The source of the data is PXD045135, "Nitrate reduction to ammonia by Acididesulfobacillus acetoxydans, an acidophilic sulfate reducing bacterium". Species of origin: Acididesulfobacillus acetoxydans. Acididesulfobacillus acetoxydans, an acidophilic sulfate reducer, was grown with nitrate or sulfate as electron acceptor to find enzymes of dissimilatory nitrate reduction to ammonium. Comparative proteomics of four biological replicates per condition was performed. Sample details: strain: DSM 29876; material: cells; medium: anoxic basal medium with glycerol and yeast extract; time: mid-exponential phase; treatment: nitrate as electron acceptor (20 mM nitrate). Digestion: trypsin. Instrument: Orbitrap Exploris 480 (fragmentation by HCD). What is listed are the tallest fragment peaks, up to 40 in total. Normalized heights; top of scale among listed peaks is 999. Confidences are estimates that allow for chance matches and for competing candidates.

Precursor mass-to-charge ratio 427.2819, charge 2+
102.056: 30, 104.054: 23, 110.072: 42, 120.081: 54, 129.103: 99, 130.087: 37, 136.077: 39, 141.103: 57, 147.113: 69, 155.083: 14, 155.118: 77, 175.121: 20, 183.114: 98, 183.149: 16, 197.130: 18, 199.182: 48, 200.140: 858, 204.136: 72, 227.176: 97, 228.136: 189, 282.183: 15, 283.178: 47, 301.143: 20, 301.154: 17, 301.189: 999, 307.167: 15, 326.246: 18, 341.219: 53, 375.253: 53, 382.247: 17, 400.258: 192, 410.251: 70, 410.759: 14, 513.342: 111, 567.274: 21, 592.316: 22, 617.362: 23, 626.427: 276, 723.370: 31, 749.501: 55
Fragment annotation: 147.11 y1 +K; 204.14 y2 +G; 301.19 y3 +P; 400.26 y4 +V; 513.34 y5 +I; 626.43 y6 +L; 228.14 b2 +NI; 341.22 b3 +L; 129.10 y1-H2O; 130.09 y1-NH3; 283.18 y3-H2O; 382.25 y4-H2O; 200.14 a2; 155.08 internal PG; 197.13 internal VP; 199.18 internal IL-CO; 227.18 internal IL; 326.25 internal LIV
Peptide call: NILIVPGK (prob. 0.99)
Modifications: none; Monoisotopic mass: 852.5433 Da; Precursor error: +7.0 ppm; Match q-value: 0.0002; Protein: Aminotransferase (DEACI_0575, A0A8S0WNT7); Protein's organism: Acididesulfobacillus acetoxydans; Observed mass: 852.549 Da; Order not shown by the fragments: N1-I2